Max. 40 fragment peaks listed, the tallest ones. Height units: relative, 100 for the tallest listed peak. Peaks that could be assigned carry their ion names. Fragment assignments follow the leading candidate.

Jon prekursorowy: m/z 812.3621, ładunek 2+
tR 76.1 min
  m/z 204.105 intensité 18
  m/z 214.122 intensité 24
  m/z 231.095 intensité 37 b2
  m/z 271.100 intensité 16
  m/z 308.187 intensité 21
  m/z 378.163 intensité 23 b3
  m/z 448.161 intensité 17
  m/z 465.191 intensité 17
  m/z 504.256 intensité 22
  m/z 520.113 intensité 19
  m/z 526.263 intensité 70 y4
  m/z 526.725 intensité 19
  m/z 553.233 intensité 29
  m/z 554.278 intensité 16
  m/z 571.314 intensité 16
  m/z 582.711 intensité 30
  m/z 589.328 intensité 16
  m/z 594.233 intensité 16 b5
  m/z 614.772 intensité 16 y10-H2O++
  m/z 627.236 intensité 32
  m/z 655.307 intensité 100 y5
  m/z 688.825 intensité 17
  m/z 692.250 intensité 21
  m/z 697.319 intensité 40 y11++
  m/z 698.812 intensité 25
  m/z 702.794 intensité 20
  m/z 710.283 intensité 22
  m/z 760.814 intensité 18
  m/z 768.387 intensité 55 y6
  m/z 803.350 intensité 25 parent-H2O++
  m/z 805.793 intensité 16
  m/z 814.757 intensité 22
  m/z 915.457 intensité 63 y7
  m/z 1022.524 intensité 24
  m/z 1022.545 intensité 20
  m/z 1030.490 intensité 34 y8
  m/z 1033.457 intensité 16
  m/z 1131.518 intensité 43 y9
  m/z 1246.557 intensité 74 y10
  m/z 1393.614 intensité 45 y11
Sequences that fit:
  TEFDTDFLEFMTK [confident, 99%]
Monoisotopic mass: 1622.7174 Da
Precursor mass error: -4.8 ppm
Explained intensity: 55%
Residues whose order the peaks leave open: T1-E2, F10-K13

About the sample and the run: Sample details: organism: Macaca fascicularis; material: sperm. Digest: trypsin. MS used: timsTOF Pro.